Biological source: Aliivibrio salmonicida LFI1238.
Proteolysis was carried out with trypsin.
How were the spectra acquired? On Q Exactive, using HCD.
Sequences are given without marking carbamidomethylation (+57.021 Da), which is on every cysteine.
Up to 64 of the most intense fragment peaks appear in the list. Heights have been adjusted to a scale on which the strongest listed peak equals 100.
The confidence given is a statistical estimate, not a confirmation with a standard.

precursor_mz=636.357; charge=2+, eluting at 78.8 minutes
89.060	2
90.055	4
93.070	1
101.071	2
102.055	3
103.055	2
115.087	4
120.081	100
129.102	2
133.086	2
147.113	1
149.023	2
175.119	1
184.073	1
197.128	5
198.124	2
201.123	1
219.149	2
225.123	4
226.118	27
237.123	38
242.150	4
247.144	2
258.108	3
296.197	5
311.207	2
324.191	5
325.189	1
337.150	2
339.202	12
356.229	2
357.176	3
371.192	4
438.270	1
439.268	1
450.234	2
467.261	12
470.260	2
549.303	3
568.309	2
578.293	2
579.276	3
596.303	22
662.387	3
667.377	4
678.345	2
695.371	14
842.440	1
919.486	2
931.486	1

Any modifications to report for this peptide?
No modification to report.

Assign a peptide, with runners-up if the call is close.
1. QIVPQLQEVFA	0.99

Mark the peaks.
* 90.055 = y1
* 101.071 = a1
* 102.055 = imm E
* 120.081 = imm F
* 197.128 = int VP
* 198.124 = int PQ-28
* 219.149 = int VF-28
* 225.123 = b2-17
* 226.118 = int PQ
* 237.123 = y2
* 242.150 = b2
* 247.144 = int VF
* 258.108 = int QE
* 324.191 = b3-17
* 325.189 = int VPQ
* 339.202 = int PQL
* 357.176 = int QEV
* 371.192 = int LQE
* 438.270 = b4
* 467.261 = int PQLQ
* 470.260 = int LQEV
* 549.303 = b5-17
* 596.303 = int PQLQE
* 662.387 = b6-17
* 695.371 = int PQLQEV
* 919.486 = b8-17
* 931.486 = y8

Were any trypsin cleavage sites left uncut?
Count: 0.